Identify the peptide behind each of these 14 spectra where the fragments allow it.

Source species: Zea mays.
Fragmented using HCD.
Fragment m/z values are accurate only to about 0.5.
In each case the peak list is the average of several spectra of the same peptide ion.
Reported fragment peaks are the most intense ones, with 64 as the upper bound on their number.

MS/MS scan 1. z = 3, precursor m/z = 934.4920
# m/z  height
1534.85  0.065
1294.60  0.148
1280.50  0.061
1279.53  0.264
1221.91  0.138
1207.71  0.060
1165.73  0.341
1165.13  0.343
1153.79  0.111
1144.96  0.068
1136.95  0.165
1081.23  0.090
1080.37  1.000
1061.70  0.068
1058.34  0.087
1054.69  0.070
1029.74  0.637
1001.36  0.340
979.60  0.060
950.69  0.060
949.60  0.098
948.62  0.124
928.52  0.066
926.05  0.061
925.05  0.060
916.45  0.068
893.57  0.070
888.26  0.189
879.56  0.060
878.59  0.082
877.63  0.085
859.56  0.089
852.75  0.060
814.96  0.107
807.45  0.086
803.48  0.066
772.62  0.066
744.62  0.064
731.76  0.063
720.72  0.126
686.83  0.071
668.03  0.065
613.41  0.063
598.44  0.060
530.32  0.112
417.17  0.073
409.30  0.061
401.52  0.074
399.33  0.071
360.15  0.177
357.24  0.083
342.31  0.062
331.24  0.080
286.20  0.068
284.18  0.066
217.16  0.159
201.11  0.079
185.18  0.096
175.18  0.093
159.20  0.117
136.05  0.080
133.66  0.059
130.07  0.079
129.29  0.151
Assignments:
| m/z | ion |
|---|---|
| 175.18 | y1 |
| 217.16 | a2 |
| 342.31 | b3-H2O |
| 360.15 | b3 |
| 530.32 | b5 |
| 668.03 | y19+++ |
| 686.83 | y20+++ |
| 720.72 | y21+++ |
| 744.62 | b7 |
| 814.96 | y24+++ |
| 859.56 | y16++ |
| 888.26 | y17++ |
| 1001.36 | y19++ |
| 1029.74 | y20++ |
| 1080.37 | y21++ |
| 1136.95 | y22++ |
| 1153.79 | y11 |
| 1165.13 | y23++ |
| 1221.91 | y24++ |
| 1279.53 | y25++ |
Suggested sequence: MIDLGITGPEGHALSRPPILEGEATAR [fairly high, 90%]
Explained intensity: 54%

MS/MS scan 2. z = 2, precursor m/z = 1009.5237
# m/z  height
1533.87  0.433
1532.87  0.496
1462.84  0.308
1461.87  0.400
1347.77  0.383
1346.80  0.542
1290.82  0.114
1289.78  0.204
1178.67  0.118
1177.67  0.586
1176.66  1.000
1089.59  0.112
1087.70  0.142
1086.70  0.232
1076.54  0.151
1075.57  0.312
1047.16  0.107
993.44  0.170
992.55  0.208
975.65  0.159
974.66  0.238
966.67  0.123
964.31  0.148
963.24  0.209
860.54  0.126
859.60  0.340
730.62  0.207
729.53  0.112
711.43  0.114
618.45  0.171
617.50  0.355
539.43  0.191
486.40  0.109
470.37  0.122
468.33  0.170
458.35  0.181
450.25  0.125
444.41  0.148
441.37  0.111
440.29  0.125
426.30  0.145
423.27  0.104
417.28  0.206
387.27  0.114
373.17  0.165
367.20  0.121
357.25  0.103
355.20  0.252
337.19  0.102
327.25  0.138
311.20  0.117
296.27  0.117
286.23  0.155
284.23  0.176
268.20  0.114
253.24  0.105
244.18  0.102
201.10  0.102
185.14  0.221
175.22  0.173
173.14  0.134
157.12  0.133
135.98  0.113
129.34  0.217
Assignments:
| m/z | ion |
|---|---|
| 157.12 | y1-H2O or a2 |
| 175.22 | y1 |
| 185.14 | b2 |
| 268.20 | b3-H2O |
| 286.23 | b3 or y2-NH3 |
| 355.20 | b4-H2O |
| 373.17 | b4 |
| 417.28 | y3 |
| 458.35 | a5 |
| 468.33 | b5-H2O |
| 486.40 | b5 |
| 539.43 | b6-H2O |
| 617.50 | y5 |
| 618.45 | y5 isotope |
| 711.43 | b8-H2O |
| 729.53 | b8 |
| 730.62 | y6 |
| 859.60 | y7 |
| 860.54 | y7 isotope |
| 974.66 | y8 |
| 975.65 | y8 isotope |
| 1075.57 | y9 |
| 1076.54 | y9 isotope |
| 1176.66 | y10 |
| 1177.67 | y10 isotope |
| 1289.78 | y11 |
| 1290.82 | y11 isotope |
| 1346.80 | y12 |
| 1347.77 | y12 isotope |
| 1461.87 | y13 |
| 1462.84 | y13 isotope |
| 1532.87 | y14 |
| 1533.87 | y14 isotope |
Suggested sequence: LATSLADGITTDELSLNQR [high, 99%]
Explained intensity: 68%

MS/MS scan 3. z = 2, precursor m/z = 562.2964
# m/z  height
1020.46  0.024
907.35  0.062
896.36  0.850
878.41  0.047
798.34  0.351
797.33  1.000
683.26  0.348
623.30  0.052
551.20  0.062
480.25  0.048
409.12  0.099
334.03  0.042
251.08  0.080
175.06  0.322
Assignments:
| m/z | ion |
|---|---|
| 175.06 | y1 |
| 551.20 | a5 |
| 797.33 | y6 |
| 798.34 | y6 isotope |
| 878.41 | y7-H2O |
| 896.36 | y7 |
Suggested sequence: NLVDHLQER [fairly high, 90%]
Explained intensity: 78%

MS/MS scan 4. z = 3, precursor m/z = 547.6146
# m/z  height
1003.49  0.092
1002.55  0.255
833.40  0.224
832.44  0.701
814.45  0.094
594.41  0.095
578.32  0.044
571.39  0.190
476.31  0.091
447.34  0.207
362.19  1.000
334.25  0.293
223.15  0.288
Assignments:
| m/z | ion |
|---|---|
| 223.15 | y7-H2O+++ |
| 334.25 | y7-H2O++ |
| 362.19 | b3-NH3 |
| 814.45 | y8-H2O |
| 832.44 | y8 |
| 833.40 | y8 isotope |
| 1002.55 | y10 |
| 1003.49 | y10 isotope |
Suggested sequence: QIHLFGIFDGHGGSR [low, 60%]

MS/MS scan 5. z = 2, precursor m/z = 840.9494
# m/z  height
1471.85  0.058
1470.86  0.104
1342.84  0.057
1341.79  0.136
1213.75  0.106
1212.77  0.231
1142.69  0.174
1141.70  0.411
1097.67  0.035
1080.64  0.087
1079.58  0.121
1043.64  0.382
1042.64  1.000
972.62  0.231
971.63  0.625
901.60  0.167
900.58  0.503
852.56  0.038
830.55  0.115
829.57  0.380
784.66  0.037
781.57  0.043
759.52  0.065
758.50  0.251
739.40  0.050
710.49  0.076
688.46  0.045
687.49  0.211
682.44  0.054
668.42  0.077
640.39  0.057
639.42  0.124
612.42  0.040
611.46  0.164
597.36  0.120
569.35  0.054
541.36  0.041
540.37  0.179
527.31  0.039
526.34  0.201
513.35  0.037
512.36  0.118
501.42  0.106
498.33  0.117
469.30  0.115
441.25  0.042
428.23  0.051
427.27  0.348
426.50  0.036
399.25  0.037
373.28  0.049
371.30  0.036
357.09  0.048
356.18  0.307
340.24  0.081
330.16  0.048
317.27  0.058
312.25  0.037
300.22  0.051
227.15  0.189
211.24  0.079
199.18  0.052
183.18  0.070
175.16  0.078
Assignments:
| m/z | ion |
|---|---|
| 175.16 | y1 |
| 183.18 | a2 |
| 211.24 | b2 |
| 300.22 | y3-NH3 |
| 312.25 | a3 |
| 317.27 | y3 |
| 340.24 | b3 |
| 441.25 | a4 |
| 469.30 | b4 |
| 501.42 | y5 |
| 512.36 | a5 |
| 540.37 | b5 |
| 541.36 | b5 isotope |
| 611.46 | a6 |
| 639.42 | b6 |
| 640.39 | b6 isotope |
| 682.44 | a7 |
| 687.49 | y7 |
| 688.46 | y7 isotope |
| 710.49 | b7 |
| 758.50 | y8 |
| 759.52 | y8 isotope |
| 781.57 | b8 |
| 784.66 | y17++ |
| 829.57 | y9 |
| 830.55 | y9 isotope |
| 852.56 | b9 |
| 900.58 | y10 |
| 901.60 | y10 isotope |
| 971.63 | y11 |
| 972.62 | y11 isotope |
| 1042.64 | y12 |
| 1043.64 | y12 isotope |
| 1141.70 | y13 |
| 1142.69 | y13 isotope |
| 1212.77 | y14 |
| 1213.75 | y14 isotope |
| 1341.79 | y15 |
| 1342.84 | y15 isotope |
| 1470.86 | y16 |
| 1471.85 | y16 isotope |
Suggested sequence: LPEEAVAAAAAGEAIAAR [high, 99%]
Explained intensity: 76%

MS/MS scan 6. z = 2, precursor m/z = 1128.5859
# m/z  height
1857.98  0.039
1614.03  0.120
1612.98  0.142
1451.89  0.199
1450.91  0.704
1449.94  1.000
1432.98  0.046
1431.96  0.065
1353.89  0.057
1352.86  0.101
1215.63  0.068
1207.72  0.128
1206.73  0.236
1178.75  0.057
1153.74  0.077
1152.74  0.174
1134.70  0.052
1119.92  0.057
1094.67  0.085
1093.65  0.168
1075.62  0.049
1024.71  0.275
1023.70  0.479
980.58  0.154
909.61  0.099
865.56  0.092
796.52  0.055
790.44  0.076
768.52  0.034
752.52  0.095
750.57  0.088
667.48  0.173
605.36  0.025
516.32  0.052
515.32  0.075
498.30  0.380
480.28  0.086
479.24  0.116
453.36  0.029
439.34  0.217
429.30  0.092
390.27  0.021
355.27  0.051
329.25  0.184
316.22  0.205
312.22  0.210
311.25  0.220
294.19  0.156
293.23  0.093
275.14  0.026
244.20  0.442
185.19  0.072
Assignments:
| m/z | ion |
|---|---|
| 244.20 | y2 |
| 311.25 | b3-H2O |
| 329.25 | b3 |
| 453.36 | y4-NH3 |
| 498.30 | b5-NH3 |
| 515.32 | b5 |
| 790.44 | b7-NH3 |
| 796.52 | y7-NH3 |
| 909.61 | y8-NH3 |
| 1023.70 | y9 |
| 1024.71 | y9 isotope |
| 1134.70 | y10-H2O |
| 1152.74 | y10 |
| 1153.74 | y10 isotope |
| 1215.63 | b11-H2O |
| 1352.86 | y12 |
| 1353.89 | y12 isotope |
| 1431.96 | y13-H2O |
| 1432.98 | y13-H2O isotope |
| 1449.94 | y13 |
| 1450.91 | y13 isotope |
| 1612.98 | y14 |
| 1614.03 | y14 isotope |
Suggested sequence: QSIADEYPSLEPLLDDLLPK [fairly high, 90%]
Explained intensity: 62%

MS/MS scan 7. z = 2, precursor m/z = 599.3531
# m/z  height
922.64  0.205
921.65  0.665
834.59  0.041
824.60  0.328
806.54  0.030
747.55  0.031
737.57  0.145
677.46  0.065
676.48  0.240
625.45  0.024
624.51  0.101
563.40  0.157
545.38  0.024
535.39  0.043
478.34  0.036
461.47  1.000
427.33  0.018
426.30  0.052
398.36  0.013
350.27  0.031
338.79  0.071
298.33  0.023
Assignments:
| m/z | ion |
|---|---|
| 461.47 | y8++ or b4 |
| 478.34 | y4-H2O |
| 624.51 | y5 |
| 625.45 | y5 isotope |
| 737.57 | y6 |
| 806.54 | y7-H2O |
| 824.60 | y7 |
| 921.65 | y8 |
| 922.64 | y8 isotope |
Suggested sequence: LYPSIQHLVK [fairly high, 90%]
Explained intensity: 76%

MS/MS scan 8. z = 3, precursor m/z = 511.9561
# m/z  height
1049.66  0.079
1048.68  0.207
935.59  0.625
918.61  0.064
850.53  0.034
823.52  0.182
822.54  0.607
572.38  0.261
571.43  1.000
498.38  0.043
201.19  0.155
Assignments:
| m/z | ion |
|---|---|
| 571.43 | y4 |
| 572.38 | y4 isotope |
| 822.54 | y6 |
| 823.52 | y6 isotope |
| 918.61 | y7-NH3 |
| 935.59 | y7 |
| 1048.68 | y8 |
| 1049.66 | y8 isotope |
Suggested sequence: LTAAEILNHPWIR [fairly high, 90%]
Explained intensity: 93%

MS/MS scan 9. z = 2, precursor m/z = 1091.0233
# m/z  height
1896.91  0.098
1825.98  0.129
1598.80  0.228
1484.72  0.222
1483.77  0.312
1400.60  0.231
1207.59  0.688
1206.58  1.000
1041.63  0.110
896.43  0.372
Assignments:
| m/z | ion |
|---|---|
| 896.43 | y8 |
| 1206.58 | y11 |
| 1207.59 | y11 isotope |
| 1400.60 | b12 |
| 1483.77 | y13 |
| 1484.72 | y13 isotope |
| 1598.80 | y14 |
| 1825.98 | y16 |
| 1896.91 | y17 |
Suggested sequence: M[+15.9949]HANLDYNPNVDPVAPLER [fairly high, 90%]
Explained intensity: 97%
Protein: Beta-amylase (BMY1, P55005)

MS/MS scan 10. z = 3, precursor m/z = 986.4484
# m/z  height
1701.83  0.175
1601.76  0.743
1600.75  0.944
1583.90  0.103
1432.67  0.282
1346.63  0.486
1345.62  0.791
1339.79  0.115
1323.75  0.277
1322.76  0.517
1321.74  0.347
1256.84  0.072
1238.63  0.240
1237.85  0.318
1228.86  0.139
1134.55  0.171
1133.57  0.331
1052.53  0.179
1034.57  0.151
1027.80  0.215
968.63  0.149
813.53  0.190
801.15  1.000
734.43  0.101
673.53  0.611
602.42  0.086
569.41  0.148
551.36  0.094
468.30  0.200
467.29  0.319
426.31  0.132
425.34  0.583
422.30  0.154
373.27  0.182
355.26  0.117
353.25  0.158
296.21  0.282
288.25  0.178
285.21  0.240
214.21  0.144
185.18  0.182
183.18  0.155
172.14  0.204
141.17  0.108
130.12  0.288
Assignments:
| m/z | ion |
|---|---|
| 172.14 | a2 |
| 183.18 | b2-NH3 |
| 285.21 | a3 |
| 288.25 | y2 |
| 296.21 | b3-NH3 |
| 353.25 | b4-NH3 |
| 425.34 | y3 |
| 426.31 | y3 isotope |
| 467.29 | b5-NH3 |
| 673.53 | y10++ |
| 801.15 | y13++ |
| 813.53 | y6 |
| 1052.53 | b11-H2O |
| 1133.57 | y8 |
| 1134.55 | y8 isotope |
| 1228.86 | y21-H2O++ |
| 1237.85 | y21++ |
| 1256.84 | b12 |
| 1339.79 | b13-H2O |
| 1345.62 | y10 |
| 1346.63 | y10 isotope |
| 1432.67 | y11 |
| 1600.75 | y13 |
| 1601.76 | y13 isotope |
| 1701.83 | y14 |
Suggested sequence: QALGNPSTLSTWTPASPDC[+57.0215]C[+57.0215]SWDHLR [fairly high, 90%]
Explained intensity: 70%

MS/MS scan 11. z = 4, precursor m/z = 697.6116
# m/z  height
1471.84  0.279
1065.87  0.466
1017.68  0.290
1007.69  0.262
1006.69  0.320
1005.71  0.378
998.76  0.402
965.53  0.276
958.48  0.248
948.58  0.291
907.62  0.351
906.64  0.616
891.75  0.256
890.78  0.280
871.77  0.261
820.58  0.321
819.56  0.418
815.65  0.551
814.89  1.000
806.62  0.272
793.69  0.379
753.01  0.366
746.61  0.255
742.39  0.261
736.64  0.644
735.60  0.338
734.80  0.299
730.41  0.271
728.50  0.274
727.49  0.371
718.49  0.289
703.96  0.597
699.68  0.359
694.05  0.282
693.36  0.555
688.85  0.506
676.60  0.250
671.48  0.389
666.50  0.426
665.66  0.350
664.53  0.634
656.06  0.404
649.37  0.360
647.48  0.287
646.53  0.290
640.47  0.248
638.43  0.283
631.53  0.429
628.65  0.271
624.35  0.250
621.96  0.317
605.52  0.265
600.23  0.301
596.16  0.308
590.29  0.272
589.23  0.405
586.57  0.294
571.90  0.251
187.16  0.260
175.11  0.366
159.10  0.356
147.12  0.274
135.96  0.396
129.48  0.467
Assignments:
| m/z | ion |
|---|---|
| 135.96 | immonium Y |
| 147.12 | y1 |
| 187.16 | y3++ |
| 624.35 | y18+++ |
| 640.47 | b6-H2O |
| 646.53 | y6-H2O |
| 656.06 | y12++ |
| 664.53 | y6 |
| 665.66 | y6 isotope |
| 693.36 | parent-H2O++++ |
| 699.68 | y13++ |
| 730.41 | b14-H2O++ |
| 734.80 | y14++ |
| 793.69 | y7 |
| 871.77 | y16++ |
| 906.64 | y8 |
| 907.62 | y8 isotope |
| 958.48 | b9-NH3 |
| 1005.71 | y9 |
| 1065.87 | y20++ |
Suggested sequence: QAESNKPYGAIC[+57.0215]ASPAHVLEPHGLLK [high, 99%]
Explained intensity: 32%

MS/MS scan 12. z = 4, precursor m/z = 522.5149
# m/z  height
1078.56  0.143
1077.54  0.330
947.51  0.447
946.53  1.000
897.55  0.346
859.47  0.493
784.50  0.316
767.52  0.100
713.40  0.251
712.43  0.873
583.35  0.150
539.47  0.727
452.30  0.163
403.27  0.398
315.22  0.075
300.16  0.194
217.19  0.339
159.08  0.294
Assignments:
| m/z | ion |
|---|---|
| 159.08 | immonium W |
| 300.16 | b2 |
| 403.27 | y3 |
| 539.47 | y9++ |
| 712.43 | y6 |
| 713.40 | y6 isotope |
| 767.52 | b7-NH3 |
| 784.50 | b7 |
| 859.47 | y7 |
| 897.55 | b8 |
| 946.53 | y8 |
| 947.51 | y8 isotope |
| 1077.54 | y9 |
| 1078.56 | y9 isotope |
Suggested sequence: LWKPDGSLLMSFDGHLDR [fairly high, 90%]
Explained intensity: 89%

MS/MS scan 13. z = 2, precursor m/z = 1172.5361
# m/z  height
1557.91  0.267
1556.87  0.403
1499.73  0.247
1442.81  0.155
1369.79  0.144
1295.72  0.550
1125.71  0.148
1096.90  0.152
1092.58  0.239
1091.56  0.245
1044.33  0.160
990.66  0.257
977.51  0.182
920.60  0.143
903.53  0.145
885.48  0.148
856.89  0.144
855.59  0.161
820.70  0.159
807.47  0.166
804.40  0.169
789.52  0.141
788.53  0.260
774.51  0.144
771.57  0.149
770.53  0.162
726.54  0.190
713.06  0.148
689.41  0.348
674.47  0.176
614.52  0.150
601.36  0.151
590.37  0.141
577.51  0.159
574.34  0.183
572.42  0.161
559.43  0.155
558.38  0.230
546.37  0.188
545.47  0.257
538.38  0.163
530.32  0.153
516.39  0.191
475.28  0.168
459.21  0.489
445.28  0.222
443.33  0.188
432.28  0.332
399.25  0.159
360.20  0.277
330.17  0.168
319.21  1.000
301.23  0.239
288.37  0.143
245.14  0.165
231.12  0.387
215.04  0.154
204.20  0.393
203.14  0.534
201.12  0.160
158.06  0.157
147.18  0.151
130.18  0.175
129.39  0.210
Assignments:
| m/z | ion |
|---|---|
| 147.18 | y1 |
| 203.14 | a2 |
| 231.12 | b2 |
| 301.23 | y3-H2O |
| 319.21 | y3 |
| 330.17 | b3 |
| 432.28 | y4 |
| 445.28 | b4 |
| 545.47 | y5 |
| 574.34 | b5 |
| 674.47 | y6 |
| 689.41 | b6 |
| 770.53 | y7-H2O or b7-H2O |
| 788.53 | y7 or b7 |
| 885.48 | y8-H2O or b9-NH3 |
| 903.53 | y8 |
| 990.66 | y9 |
| 1091.56 | y10 |
| 1295.72 | y12 |
| 1442.81 | y13 |
| 1499.73 | y14 |
| 1556.87 | y15 |
| 1557.91 | y15 isotope |
Suggested sequence: MVVDEDVGGFGFTSDNELIN[+0.9840]GK [high, 99%]
Explained intensity: 48%

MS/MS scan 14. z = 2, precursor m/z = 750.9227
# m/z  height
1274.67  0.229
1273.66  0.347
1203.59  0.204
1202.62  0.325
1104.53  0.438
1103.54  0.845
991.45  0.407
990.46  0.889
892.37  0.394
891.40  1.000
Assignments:
| m/z | ion |
|---|---|
| 891.40 | y8 |
| 892.37 | y8 isotope |
| 990.46 | y9 |
| 991.45 | y9 isotope |
| 1103.54 | y10 |
| 1104.53 | y10 isotope |
| 1202.62 | y11 |
| 1203.59 | y11 isotope |
| 1273.66 | y12 |
| 1274.67 | y12 isotope |
Suggested sequence: NIAVIVGTVTDDKR [fairly high, 90%]
Explained intensity: 100%